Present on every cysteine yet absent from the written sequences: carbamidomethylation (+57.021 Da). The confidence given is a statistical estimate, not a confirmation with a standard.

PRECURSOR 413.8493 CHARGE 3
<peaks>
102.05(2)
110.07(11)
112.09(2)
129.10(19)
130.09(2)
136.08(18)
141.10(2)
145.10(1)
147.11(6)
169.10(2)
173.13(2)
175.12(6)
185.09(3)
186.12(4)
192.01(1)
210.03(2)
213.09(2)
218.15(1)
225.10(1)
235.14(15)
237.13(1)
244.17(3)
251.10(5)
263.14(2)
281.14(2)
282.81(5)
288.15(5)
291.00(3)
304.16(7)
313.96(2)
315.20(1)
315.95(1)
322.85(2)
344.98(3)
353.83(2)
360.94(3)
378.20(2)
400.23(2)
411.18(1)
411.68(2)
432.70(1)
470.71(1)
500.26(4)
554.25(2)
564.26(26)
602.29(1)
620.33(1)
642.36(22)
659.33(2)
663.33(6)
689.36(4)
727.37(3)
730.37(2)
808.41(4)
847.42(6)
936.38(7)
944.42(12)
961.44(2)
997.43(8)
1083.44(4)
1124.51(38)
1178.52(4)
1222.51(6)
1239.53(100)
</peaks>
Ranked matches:
1. DYDRDRDER (98%)
Calculated mass: 1238.5276 Da
Precursor mass error: -1.2 ppm
Backbone bonds with an ion: 7 of 8
Observed mass: 1238.526 Da
Labelled peaks:
mz,ion
175.12,y1
304.16,y2
288.15,y4^2
282.81,y6^3
961.44,y7
1124.51,y8
411.18,b6^2
936.38,b7
944.42,y7-17
554.25,y8-17^2
251.10,a2
1239.53,precursor
102.05,E immonium
112.09,R-17 immonium
136.08,Y immonium
411.68,b6^2+i

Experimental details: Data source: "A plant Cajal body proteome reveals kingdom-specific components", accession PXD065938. The sample originates from Nicotiana benthamiana. Recorded for this sample: material: leaf nuclear fractions and isolated Cajal bodies; extract: fluorescence-activated sorted nuclei and particles, crosslink reversed; method: label-free, Orbitrap Exploris 480, top20 HCD; pooled peak list. Enzyme used for proteolysis: trypsin. Peaks come from MaxQuant's processed lists, in which most multiply charged fragments are given as 1+.